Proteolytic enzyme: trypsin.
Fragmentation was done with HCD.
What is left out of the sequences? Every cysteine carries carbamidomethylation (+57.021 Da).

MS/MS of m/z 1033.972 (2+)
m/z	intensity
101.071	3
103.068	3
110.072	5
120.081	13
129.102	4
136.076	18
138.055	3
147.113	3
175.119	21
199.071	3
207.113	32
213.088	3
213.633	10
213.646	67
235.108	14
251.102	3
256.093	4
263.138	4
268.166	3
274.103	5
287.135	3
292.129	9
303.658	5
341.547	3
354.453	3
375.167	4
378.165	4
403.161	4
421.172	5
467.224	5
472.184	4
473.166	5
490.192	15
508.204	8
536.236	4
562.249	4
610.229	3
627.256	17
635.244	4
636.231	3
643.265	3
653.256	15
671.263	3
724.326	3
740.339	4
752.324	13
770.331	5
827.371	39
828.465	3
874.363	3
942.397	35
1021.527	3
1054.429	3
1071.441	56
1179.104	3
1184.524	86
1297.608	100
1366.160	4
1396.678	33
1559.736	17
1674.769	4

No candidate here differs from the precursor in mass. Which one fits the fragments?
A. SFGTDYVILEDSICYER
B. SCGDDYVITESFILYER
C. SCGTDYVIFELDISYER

Option: A; peptide: SFGTDYVILEDSICYER. The b and y ion matches total 17 for A, 2 for B and 2 for C.

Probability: 99%
Labelled peaks: immonium F at 120.081; immonium Y at 136.076; y(1) at 175.119; a(2) at 207.113; b(2) at 235.108; int GTD-H2O at 256.093; int YV at 263.138; int GTD at 274.103; y(2)-NH3 at 287.135; b(3) at 292.129; b(4)-H2O at 375.167; int DYV at 378.165; int FGTD at 421.172; y(3) at 467.224; b(5)-H2O at 490.192; b(5) at 508.204; y(4)-NH3 at 610.229; y(4) at 627.256; b(6)-H2O at 653.256; b(6) at 671.263; y(5) at 740.339; b(7)-H2O at 752.324; b(7) at 770.331; y(6) at 827.371; y(7) at 942.397; y(8) at 1071.441; y(9) at 1184.524; y(10) at 1297.608; y(11) at 1396.678; y(12) at 1559.736; y(13) at 1674.769